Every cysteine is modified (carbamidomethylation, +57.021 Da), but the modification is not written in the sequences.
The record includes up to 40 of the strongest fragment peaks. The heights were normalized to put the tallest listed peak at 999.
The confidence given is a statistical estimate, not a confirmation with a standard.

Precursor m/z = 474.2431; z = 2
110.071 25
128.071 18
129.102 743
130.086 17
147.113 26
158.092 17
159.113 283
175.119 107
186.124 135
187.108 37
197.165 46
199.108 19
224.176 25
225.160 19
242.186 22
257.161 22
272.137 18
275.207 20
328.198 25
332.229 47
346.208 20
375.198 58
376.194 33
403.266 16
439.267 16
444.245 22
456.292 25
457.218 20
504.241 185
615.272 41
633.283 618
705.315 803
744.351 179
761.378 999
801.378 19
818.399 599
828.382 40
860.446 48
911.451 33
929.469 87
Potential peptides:
1. SVKEEAER | 0.99
Modifications: none; Chemical formula: C38H66N12O16; Calculated monoisotopic mass: 946.4720 Da; Mass error: -0.3 ppm; Backbone bonds with an ion: 6 of 7; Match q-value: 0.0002; Order not fixed by the main ion series: A6-E7
Annotation:
175.12  y1
375.20  y3
504.24  y4
633.28  y5
761.38  y6
860.45  y7
187.11  b2
444.25  b4
158.09  y1-NH3
615.27  y5-H2O
744.35  y6-NH3
159.11  a2

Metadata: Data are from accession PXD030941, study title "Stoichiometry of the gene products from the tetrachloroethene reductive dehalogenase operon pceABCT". Cleaved with trypsin. Instrument = Orbitrap Exploris 480.